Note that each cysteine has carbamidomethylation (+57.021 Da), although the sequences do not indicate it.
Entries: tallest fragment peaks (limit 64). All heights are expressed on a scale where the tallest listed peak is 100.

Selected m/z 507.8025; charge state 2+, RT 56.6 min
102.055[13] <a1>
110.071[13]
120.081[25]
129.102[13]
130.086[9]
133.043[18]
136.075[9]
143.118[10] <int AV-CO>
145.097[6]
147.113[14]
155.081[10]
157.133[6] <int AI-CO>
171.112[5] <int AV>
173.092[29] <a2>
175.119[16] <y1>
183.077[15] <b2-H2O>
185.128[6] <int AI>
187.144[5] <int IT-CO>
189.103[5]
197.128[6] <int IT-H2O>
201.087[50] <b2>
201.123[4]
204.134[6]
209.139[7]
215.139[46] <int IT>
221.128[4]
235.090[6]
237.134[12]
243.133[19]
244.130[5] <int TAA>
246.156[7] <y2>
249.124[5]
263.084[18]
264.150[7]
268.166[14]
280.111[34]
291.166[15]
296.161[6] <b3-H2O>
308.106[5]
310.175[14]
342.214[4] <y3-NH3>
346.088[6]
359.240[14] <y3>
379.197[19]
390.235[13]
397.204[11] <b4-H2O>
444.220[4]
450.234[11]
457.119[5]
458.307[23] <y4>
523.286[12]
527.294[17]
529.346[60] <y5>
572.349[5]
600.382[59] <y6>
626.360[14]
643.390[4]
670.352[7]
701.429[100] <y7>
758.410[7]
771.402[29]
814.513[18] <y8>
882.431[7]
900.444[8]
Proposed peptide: EAITAAVIAR, 99%
Modifications: none | Explained intensity: 53% | Bond coverage: 8 of 9 | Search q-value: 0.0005 | Precursor neutral mass: 1013.590 Da
Apparently also in the isolation window: LETFGGVYK/2 at m/z 507.27, with y1 147.113, b2 243.133, y2 310.175, y5 523.286, y6 670.352, y7 771.402, y8 900.444

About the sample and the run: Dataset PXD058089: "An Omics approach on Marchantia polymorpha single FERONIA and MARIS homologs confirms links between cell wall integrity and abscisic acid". The sample analysed here came from Marchantia polymorpha. The sample: run type: fraction series; material: thallus with rhizoids; pooled conditions: Tak-1, Tak-2, Mpfer-1, Mpmri-1; extract: strong cation exchange fractionation; fraction: SCX fraction 6. Proteins were cut into peptides with trypsin. Tandem mass spectra were obtained on Q Exactive Plus by means of HCD fragmentation.